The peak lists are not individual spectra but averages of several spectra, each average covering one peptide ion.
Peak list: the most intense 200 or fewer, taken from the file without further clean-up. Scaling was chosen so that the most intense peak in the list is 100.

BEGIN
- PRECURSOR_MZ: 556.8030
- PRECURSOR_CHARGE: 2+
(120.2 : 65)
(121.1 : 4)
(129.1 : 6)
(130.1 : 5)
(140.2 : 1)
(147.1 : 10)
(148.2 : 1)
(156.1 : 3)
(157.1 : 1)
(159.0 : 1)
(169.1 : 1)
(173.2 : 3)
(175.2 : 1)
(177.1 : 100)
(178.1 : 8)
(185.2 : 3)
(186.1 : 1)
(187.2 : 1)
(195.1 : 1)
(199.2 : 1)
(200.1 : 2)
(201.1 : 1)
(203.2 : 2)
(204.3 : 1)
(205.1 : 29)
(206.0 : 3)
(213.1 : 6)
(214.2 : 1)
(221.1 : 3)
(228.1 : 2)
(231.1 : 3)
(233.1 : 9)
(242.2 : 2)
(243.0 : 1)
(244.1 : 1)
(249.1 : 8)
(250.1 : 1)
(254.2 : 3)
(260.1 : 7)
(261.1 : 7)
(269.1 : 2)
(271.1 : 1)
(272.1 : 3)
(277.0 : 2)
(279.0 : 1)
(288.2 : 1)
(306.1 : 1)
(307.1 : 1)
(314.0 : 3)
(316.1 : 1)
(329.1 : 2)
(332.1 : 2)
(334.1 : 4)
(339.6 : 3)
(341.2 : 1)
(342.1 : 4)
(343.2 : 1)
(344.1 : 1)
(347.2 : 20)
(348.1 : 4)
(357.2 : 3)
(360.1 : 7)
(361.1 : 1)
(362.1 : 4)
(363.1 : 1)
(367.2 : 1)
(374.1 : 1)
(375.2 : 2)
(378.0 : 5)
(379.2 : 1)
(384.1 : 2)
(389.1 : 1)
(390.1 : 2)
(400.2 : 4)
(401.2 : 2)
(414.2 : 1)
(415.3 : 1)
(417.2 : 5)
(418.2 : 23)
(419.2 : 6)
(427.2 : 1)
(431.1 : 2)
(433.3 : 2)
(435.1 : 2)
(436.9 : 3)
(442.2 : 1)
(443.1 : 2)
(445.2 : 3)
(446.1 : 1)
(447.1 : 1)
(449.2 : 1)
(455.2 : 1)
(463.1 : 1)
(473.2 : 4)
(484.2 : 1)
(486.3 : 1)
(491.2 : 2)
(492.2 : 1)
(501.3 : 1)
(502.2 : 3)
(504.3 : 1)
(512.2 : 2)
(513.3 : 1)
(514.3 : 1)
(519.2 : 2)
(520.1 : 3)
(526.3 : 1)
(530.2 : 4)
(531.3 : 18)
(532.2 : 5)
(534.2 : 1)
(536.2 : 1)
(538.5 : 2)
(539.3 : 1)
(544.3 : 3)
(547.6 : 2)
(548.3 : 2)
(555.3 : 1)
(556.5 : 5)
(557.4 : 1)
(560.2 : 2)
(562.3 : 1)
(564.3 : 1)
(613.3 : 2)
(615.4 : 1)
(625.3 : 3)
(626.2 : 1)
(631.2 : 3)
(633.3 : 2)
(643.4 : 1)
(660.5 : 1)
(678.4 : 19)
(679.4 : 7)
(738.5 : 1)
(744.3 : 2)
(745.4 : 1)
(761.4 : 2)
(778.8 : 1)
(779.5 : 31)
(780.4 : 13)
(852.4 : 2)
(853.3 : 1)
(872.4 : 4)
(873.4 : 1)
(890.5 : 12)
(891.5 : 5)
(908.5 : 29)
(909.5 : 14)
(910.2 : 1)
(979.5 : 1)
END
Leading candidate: GFETFLASLK - high, 99%
PTMs: none
Theoretical neutral mass: 1111.5914 Da
Annotated peaks:
120.2 → immonium F
129.1 → y1-H2O
147.1 → y1
177.1 → a2
205.1 → b2
242.2 → y2-H2O
260.1 → y2
334.1 → b3
347.2 → y3
400.2 → y4-H2O
417.2 → b4-H2O
418.2 → y4
419.2 → y4 M+1
531.3 → y5
532.2 → y5 M+1
678.4 → y6
679.4 → y6 M+1
779.5 → y7
780.4 → y7 M+1
890.5 → y8-H2O
908.5 → y8
909.5 → y8 M+1

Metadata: The sample was prepared from Zea mays. Fragmentation was done with HCD. Expect fragment mass errors of up to 0.5 m/z.